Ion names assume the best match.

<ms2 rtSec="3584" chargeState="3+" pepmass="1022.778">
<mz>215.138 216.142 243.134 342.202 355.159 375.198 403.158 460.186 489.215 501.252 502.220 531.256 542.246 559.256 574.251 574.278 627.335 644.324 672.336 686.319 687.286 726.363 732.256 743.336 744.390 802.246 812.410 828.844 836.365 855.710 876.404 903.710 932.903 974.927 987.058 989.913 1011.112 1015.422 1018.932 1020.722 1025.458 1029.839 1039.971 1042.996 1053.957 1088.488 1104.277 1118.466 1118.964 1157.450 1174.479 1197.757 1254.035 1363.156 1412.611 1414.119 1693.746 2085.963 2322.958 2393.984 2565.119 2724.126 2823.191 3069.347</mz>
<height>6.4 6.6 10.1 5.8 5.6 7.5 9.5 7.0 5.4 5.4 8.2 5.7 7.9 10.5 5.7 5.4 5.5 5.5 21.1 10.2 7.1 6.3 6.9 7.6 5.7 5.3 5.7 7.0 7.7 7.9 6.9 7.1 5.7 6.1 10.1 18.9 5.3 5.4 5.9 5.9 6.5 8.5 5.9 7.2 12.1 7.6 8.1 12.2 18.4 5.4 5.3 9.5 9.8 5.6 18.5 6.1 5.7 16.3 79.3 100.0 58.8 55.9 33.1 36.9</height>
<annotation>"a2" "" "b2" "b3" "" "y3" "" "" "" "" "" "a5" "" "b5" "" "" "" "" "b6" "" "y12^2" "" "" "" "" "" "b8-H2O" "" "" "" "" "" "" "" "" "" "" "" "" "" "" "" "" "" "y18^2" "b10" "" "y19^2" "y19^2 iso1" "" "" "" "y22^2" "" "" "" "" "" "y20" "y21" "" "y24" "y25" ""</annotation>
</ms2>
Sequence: EIVC[+57.0215]GIASEENDDFITVQGSDNC[+57.0215]HNNK with an M+1 precursor
ID confidence: 75%
Observed mass: 3065.312 Da (M+1 peak)

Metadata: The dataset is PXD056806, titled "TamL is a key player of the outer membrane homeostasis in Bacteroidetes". The sample material stems from Flavobacterium johnsoniae. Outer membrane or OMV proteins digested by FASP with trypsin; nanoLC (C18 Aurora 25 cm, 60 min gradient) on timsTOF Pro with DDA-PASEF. Experimental condition: medium: CYE medium. Protein cleavage by trypsin. The peptides were measured on timsTOF Pro.